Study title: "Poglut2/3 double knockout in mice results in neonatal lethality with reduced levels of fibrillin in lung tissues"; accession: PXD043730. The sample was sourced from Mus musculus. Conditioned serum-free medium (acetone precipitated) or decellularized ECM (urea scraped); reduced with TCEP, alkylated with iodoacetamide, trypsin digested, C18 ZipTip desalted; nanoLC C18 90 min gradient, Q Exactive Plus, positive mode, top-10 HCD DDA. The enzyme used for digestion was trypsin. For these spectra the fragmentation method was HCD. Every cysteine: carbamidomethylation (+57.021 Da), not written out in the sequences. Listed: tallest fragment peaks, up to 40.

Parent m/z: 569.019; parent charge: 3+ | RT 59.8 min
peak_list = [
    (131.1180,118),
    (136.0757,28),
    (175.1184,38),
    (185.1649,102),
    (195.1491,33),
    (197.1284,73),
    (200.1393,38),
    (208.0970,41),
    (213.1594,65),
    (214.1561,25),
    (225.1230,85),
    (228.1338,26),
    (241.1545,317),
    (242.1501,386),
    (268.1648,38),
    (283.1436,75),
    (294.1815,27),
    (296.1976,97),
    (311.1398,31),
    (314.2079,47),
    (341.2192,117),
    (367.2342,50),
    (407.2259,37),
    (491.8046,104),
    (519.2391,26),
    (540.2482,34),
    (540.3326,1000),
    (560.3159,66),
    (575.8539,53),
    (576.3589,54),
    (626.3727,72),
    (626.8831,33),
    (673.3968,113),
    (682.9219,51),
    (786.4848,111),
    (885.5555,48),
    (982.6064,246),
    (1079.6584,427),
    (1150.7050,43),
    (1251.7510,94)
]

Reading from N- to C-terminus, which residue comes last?
That is arginine (R).

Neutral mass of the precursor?
A neutral mass of 1704.035 Da follows from (m/z − 1.00728) × 3.

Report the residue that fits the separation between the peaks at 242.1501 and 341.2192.
Observed difference: 99.0691. Matching residue: valine (V). Residue mass: 99.0684.

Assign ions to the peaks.
mz,ion
175.1184,y(1)
185.1649,internal VI-CO
197.1284,internal PV
200.1393,internal QV-CO
213.1594,internal VI
214.1561,a(2)
225.1230,b(2)-NH3
228.1338,internal QV
242.1501,b(2)
294.1815,internal PPV
296.1976,internal VIT-H2O
314.2079,internal VIT
341.2192,b(3)
491.8046,y(8) 2+
540.3326,y(9) 2+
560.3159,y(4)
575.8539,y(10) 2+
576.3589,y(10) 2+ isotope
626.3727,y(11) 2+
673.3968,y(5)
682.9219,y(12) 2+
786.4848,y(6)
885.5555,y(7)
982.6064,y(8)
1079.6584,y(9)
1150.7050,y(10)
1251.7510,y(11)

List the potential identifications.
IQVITAPPVIIEQKR [0.99]

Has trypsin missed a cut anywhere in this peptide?
missed=1; after K14.